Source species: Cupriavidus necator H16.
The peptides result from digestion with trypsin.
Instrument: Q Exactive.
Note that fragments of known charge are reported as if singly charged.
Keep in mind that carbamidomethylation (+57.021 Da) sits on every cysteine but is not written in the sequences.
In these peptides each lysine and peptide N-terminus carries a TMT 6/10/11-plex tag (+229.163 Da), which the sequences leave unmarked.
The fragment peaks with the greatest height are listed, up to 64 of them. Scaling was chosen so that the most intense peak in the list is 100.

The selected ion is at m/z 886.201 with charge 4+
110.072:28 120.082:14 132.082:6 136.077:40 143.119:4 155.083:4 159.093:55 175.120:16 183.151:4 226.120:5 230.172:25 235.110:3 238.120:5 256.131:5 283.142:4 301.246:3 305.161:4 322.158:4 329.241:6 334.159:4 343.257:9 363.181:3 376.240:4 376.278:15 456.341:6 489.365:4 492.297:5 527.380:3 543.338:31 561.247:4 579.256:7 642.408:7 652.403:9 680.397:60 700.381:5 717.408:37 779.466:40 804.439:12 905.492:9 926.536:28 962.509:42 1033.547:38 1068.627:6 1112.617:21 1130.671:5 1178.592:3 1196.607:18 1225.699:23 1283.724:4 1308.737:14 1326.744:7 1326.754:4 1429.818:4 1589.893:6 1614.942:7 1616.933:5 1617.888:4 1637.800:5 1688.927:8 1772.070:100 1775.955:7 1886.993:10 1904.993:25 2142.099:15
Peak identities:
* 175.120 = y1
* 492.297 = y4
* 717.408 = y6
* 804.439 = y7
* 905.492 = y8
* 962.509 = y9
* 1033.547 = y10
* 1196.607 = y11
* 1637.800 = y15
* 329.241 = b1
* 543.338 = b3
* 680.397 = b4
* 779.466 = b5
* 926.536 = b6
* 1112.617 = b7
* 1225.699 = b8
* 1326.744 = b9
* 1617.888 = b12
* 1688.927 = b13
* 1775.955 = b14
* 1904.993 = b15
* 305.161 = y2-NH3
* 700.381 = y6-NH3
* 1178.592 = y11-H2O
* 1308.737 = b9-H2O
* 1886.993 = b15-H2O
* 2142.099 = b18-H2O
* 301.246 = a1
* 652.403 = a4
* 1589.893 = a12
* 155.083 = internal-PG
* 226.120 = internal-PQ
* 235.110 = internal-YA
* 238.120 = internal-TPG-H2O
* 256.131 = internal-TPG
* 283.142 = internal-PQG
* 334.159 = internal-FW
* 363.181 = internal-PGHA
* 579.256 = internal-PGHASE
* 110.072 = imm. H
* 120.082 = imm. F
* 136.077 = imm. Y
* 159.093 = imm. W
* 230.172 = whole tag
Putative peptide: VVDHVFWLTPGHASEPGTWYAGTSPQGLFR, 99%
Calculated mass: 3540.7782 Da
Explained intensity: 78%
Backbone bonds with an ion: 20 of 29
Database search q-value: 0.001
Organism: Cupriavidus necator
Observed mass: 3540.775 Da
Stretches of unproven order: V2-D3, P10-H12, P16-W19, P25-Q26, G27-F29